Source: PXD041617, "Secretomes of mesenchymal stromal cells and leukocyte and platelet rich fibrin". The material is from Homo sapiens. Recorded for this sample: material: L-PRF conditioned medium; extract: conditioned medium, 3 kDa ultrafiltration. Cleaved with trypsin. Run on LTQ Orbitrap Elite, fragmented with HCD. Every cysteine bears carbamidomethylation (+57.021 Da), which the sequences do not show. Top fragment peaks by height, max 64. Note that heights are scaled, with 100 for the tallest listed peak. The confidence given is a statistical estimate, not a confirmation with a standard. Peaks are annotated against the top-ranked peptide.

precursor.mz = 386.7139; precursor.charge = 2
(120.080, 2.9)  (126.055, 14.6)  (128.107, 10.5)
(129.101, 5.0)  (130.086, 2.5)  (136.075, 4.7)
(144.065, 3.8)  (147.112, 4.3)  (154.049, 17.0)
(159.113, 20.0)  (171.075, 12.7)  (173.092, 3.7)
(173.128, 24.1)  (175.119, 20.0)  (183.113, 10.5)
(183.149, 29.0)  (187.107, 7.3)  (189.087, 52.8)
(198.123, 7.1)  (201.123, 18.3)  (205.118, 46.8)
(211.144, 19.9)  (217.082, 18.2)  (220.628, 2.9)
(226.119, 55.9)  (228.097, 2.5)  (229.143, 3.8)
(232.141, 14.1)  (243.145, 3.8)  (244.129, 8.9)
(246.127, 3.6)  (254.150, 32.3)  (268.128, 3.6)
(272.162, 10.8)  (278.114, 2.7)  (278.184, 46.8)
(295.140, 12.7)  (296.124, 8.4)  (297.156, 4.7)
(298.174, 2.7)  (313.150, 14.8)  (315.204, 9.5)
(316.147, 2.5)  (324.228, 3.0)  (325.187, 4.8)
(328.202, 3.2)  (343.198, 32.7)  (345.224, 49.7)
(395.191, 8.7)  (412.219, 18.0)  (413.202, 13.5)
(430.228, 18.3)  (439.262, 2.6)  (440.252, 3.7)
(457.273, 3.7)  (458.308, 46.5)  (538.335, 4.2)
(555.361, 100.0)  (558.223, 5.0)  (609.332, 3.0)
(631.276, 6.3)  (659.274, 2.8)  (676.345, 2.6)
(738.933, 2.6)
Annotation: 173.13 a2; 183.11 b2-H2O; 187.11 y2-H2O; 201.12 b2; 205.12 y2; 226.12 int TAA-H2O; 244.13 int TAA; 254.15 b3-H2O; 272.16 b3; 295.14 int PQS-H2O; 297.16 int APQ; 313.15 int PQS; 315.20 a4; 316.15 y3-NH3; 325.19 b4-H2O; 343.20 b4; 412.22 y4-H2O; 413.20 y4-NH3; 430.23 y4; 440.25 b5
First choice: VTAAPQSV (confidence 95%)
PTMs: none; Monoisotopic mass: 771.4127 Da; Mass error: +0.7 ppm; Share of listed intensity explained: 37%; Bonds covered: 5 of 7; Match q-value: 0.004; Measured neutral mass: 771.413 Da